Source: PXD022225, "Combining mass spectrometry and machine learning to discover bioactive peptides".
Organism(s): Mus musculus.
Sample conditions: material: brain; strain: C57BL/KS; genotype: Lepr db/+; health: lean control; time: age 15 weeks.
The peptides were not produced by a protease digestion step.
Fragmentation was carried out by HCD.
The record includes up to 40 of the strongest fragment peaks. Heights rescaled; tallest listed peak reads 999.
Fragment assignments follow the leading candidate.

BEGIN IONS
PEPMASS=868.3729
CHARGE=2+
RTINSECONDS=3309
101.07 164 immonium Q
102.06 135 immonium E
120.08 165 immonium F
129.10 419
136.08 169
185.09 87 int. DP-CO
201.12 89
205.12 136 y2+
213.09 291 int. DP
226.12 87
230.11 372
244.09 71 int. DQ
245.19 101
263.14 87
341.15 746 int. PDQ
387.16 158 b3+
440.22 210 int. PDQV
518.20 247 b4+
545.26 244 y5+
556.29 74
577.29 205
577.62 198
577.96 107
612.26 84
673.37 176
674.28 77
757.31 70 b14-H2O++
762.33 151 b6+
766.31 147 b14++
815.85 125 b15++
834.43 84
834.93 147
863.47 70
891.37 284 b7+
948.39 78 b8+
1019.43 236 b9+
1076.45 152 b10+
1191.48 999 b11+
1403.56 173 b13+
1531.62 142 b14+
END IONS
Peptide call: DDRMPFEGAGDPDQVS
Certainty: 99%
Elemental formula: C71H106N20O29S
Monoisotopic mass: 1734.7155 Da
Precursor mass error: +9.1 ppm
Bond coverage: 11 of 15
Source protein: VIP peptides (Vip, P32648)
Organism: Mus musculus
Precursor neutral mass: 1734.731 Da